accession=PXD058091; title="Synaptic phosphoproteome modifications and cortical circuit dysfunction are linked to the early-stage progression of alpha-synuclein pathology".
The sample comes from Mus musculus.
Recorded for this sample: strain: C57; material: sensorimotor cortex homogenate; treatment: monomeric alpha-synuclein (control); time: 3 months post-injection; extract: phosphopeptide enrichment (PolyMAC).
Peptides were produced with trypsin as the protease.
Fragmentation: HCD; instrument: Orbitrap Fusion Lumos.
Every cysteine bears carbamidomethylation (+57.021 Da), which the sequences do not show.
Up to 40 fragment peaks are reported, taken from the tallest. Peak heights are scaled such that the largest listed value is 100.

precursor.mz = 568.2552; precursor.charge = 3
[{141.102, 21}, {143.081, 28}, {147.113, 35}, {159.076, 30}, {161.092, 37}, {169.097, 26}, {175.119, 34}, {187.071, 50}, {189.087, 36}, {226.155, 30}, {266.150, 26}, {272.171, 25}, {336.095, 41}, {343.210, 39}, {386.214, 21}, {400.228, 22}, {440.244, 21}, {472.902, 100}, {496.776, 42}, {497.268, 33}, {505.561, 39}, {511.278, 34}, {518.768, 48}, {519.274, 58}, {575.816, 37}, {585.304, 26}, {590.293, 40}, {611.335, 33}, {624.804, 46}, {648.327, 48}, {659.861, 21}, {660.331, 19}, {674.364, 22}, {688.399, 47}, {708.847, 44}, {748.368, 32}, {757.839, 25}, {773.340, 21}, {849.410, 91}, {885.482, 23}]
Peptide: STPAS(+79.97)PVQS(+79.97)PSKAGTK
Confidence: 0.90
Error: +3.6 ppm | Bond coverage: 4 of 15 | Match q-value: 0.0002 | From protein: Beta-adducin (Add2, Q9QYB8) | Location: 598-613 | Measured neutral mass: 1701.744 Da | Order taken from the database: S1-T2, P3-S5, P6-S9, P10-T15
Peaks accounted for:
[{141.102, 21} <?>, {143.081, 28} <?>, {147.113, 35} <y1>, {159.076, 30} <?>, {161.092, 37} <a2>, {169.097, 26} <?>, {175.119, 34} <?>, {187.071, 50} <?>, {189.087, 36} <b2>, {226.155, 30} <?>, {266.150, 26} <?>, {272.171, 25} <?>, {336.095, 41} <PAS(+79.97) internal>, {343.210, 39} <?>, {386.214, 21} <?>, {400.228, 22} <?>, {440.244, 21} <?>, {472.902, 100} <?>, {496.776, 42} <?>, {497.268, 33} <?>, {505.561, 39} <y14+++>, {511.278, 34} <?>, {518.768, 48} <?>, {519.274, 58} <?>, {575.816, 37} <?>, {585.304, 26} <?>, {590.293, 40} <y11++>, {611.335, 33} <?>, {624.804, 46} <y12-H3PO4++>, {648.327, 48} <?>, {659.861, 21} <?>, {660.331, 19} <y13-H3PO4++>, {674.364, 22} <?>, {688.399, 47} <y7>, {708.847, 44} <y14-H3PO4++>, {748.368, 32} <?>, {757.839, 25} <y14++>, {773.340, 21} <?>, {849.410, 91} <?>, {885.482, 23} <y9-H3PO4>]